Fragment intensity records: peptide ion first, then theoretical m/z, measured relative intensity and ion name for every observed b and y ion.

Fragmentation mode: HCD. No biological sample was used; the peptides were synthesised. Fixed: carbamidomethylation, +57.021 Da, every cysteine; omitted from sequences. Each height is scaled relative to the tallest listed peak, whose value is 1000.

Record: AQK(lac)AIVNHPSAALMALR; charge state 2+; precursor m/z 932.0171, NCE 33
175.119 [481] "y1"
288.203 [201] "y2"
400.219 [294] "b3"
471.256 [341] "b4"
929.524 [1000] "y9"
934.510 [197] "b8"
1066.583 [336] "y10"
1180.625 [599] "y11"
1279.694 [490] "y12"

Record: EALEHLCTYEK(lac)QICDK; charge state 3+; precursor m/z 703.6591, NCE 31
147.113 [896] "y1"
201.087 [1000] "b2"
211.589 [235] "y3^2"
262.140 [908] "y2"
314.171 [635] "b3"
443.214 [28] "b4"
477.721 [180] "b8^2"
580.273 [271] "b5"
623.774 [14] "b10^2"
693.357 [346] "b6"
723.832 [900] "b11^2"
765.352 [8] "y11^2"
787.861 [30] "b12^2"
853.387 [8] "b7"
863.429 [55] "y6"
924.419 [25] "b14^2"
1246.541 [6] "b10"
1256.583 [25] "y9"

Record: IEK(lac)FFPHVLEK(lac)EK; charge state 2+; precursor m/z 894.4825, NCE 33
147.113 [602] "y1"
243.134 [242] "b2"
276.155 [203] "y2"
443.250 [1000] "b3"
476.271 [220] "y3"
526.293 [118] "y8^2"
590.318 [115] "b4"
605.314 [169] "y4"
718.398 [230] "y5"
817.467 [135] "y6"
834.440 [91] "b6"
837.940 [134] "y12^2"
954.525 [200] "y7"
1051.578 [852] "y8"
1070.567 [198] "b8"
1198.647 [272] "y9"
1312.694 [177] "b10"
1345.715 [289] "y10"

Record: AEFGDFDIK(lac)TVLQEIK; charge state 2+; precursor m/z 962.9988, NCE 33
147.113 [283] "y1"
201.087 [837] "b2"
260.197 [284] "y2"
348.155 [129] "b3"
389.239 [227] "y3"
405.177 [54] "b4"
515.811 [16] "y8^2"
517.298 [413] "y4"
520.204 [151] "b5"
630.382 [732] "y5"
729.451 [301] "y6"
782.299 [102] "b7"
830.498 [862] "y7"
895.383 [39] "b8"
1030.614 [1000] "y8"
1143.698 [404] "y9"
1258.725 [531] "y10"
1405.794 [218] "y11"
1520.821 [81] "y12"
1577.842 [163] "y13"
1724.911 [38] "y14"

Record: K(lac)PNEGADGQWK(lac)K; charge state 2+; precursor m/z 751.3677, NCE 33
147.113 [313] "y1"
298.176 [510] "b2"
347.229 [787] "y2"
412.219 [366] "b3"
533.308 [483] "y3"
541.262 [305] "b4"
598.283 [74] "b5"
602.783 [34] "y10^2"
651.310 [944] "y11^2"
661.367 [65] "y4"
669.320 [88] "b6"
678.315 [18] "b11^2"
718.388 [761] "y5"
784.347 [208] "b7"
833.415 [380] "y6"
841.369 [31] "b8"
904.452 [201] "y7"
961.474 [1000] "y8"
969.427 [249] "b9"
1090.516 [501] "y9"
1155.506 [220] "b10"
1204.559 [807] "y10"
1301.612 [825] "y11"
1355.623 [43] "b11"

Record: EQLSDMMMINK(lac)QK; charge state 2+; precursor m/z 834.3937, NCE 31
147.113 [151] "y1"
258.108 [1000] "b2"
275.171 [199] "y2"
371.193 [173] "b3"
458.225 [25] "b4"
475.287 [349] "y3"
482.751 [21] "y7^2"
589.330 [770] "y4"
702.414 [434] "y5"
705.843 [6] "y11^2"
833.455 [438] "y6"
964.495 [396] "y7"
966.373 [15] "b8"
1095.536 [285] "y8"
1210.563 [209] "y9"
1297.595 [288] "y10"
1410.679 [170] "y11"

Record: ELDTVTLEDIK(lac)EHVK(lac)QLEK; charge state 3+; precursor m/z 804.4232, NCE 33
147.113 [361] "y1"
243.134 [316] "b2"
276.155 [270] "y2"
358.161 [287] "b3"
389.239 [234] "y3"
459.209 [417] "b4"
517.298 [172] "y4"
558.277 [89] "b5"
641.854 [225] "y9^2"
698.396 [343] "y10^2"
717.414 [530] "y5"
755.909 [336] "y11^2"
816.483 [300] "y6"
820.430 [458] "y12^2"
876.973 [404] "y13^2"
901.451 [103] "b8"
927.496 [1000] "y14^2"
953.541 [533] "y7"
977.031 [172] "y15^2"
1027.554 [123] "y16^2"
1082.584 [518] "y8"
1085.068 [172] "y17^2"
1282.700 [533] "y9"
1395.784 [124] "y10"
1510.811 [256] "y11"
1639.854 [139] "y12"